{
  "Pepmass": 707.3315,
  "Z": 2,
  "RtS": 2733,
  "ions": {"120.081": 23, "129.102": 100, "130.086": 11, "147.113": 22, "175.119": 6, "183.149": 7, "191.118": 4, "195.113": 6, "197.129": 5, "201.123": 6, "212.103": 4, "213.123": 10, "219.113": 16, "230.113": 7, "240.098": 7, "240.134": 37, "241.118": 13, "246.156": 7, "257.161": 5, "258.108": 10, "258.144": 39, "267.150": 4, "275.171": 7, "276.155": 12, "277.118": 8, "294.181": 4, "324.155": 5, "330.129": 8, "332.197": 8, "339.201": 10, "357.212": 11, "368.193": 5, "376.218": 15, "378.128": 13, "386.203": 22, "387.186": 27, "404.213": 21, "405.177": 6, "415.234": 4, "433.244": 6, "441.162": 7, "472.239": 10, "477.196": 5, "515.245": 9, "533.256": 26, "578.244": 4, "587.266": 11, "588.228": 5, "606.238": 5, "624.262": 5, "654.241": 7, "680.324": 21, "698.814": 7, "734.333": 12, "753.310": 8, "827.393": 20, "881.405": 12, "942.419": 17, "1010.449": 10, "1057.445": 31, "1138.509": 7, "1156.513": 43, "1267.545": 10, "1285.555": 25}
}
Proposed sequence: KEVDDFFEQEK
How sure: almost certain, 99%
Lower-ranked matches: -
PTMs: none | Calculated mass: 1412.6460 Da | Precursor error: +1.7 ppm | Intensity explained: 80% | Protein match: Sorting nexin-5 (SNX5, Q9Y5X3) | Position in protein: 203-213 | Taxon: Homo sapiens | Precursor neutral mass: 1412.648 Da
Fragment assignments:
- imm F, 120.081
- y1-H2O, 129.102
- y1-NH3, 130.086
- y1, 147.113
- int EQ-CO, 230.113
- int EQ-H2O, 240.098
- b2-H2O, 240.134
- b2-NH3, 241.118
- int EQ, 258.108
- b2, 258.144
- y2, 276.155
- int FE, 277.118
- int VDD, 330.129
- b3-H2O, 339.201
- b3, 357.212
- int DDF, 378.128
- y3-H2O, 386.203
- y3-NH3, 387.186
- y3, 404.213
- int FEQ, 405.177
- b4, 472.239
- int VDDF, 477.196
- y4-H2O, 515.245
- y4, 533.256
- b5, 587.266
- y5, 680.324
- parent-NH3^2, 698.814
- b6, 734.333
- y6, 827.393
- b7, 881.405
- y7, 942.419
- b8, 1010.449
- y8, 1057.445
- b9, 1138.509
- y9, 1156.513
- b10, 1267.545
- y10, 1285.555

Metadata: The sample is from Homo sapiens. Fragmented using HCD.